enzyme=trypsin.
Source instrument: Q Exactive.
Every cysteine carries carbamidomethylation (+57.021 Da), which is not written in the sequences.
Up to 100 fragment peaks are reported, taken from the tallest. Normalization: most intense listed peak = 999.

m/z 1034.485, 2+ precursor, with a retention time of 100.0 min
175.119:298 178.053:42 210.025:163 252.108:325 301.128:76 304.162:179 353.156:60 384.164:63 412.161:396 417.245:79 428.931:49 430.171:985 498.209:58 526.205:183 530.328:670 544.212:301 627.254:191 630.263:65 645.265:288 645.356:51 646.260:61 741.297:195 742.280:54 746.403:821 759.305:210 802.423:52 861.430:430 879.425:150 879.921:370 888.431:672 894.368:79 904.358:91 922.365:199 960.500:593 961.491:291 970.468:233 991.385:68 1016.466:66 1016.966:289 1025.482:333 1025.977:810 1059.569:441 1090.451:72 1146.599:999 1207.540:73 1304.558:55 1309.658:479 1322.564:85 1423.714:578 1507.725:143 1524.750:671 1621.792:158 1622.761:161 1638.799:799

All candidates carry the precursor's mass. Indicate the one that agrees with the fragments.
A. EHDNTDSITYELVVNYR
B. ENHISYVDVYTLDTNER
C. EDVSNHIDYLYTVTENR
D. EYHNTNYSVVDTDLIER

D, EYHNTNYSVVDTDLIER. The b and y ions that match come to 1 for A, 2 for B, 1 for C and 22 for D.

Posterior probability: 0.99
What each peak is:
y1 175.119
internal-HN 252.108
internal-YH 301.128
y2 304.162
internal-HNT 353.156
b3-18 412.161
y3 417.245
b3 430.171
b4-18 526.205
y4 530.328
b4 544.212
b5-18 627.254
b5 645.265
y5 645.356
b6-18 741.297
b6-17 742.280
y6 746.403
b6 759.305
y7 861.430
y15-18^2 879.425
y15-17^2 879.921
y15^2 888.431
a7 894.368
b7-18 904.358
b7 922.365
y8 960.500
b8-18 991.385
parent-18^2 1025.482
parent-17^2 1025.977
y9 1059.569
b9-18 1090.451
y10 1146.599
b10 1207.540
b11-18 1304.558
y11 1309.658
b11 1322.564
y12 1423.714
y13-17 1507.725
y13 1524.750
y14 1638.799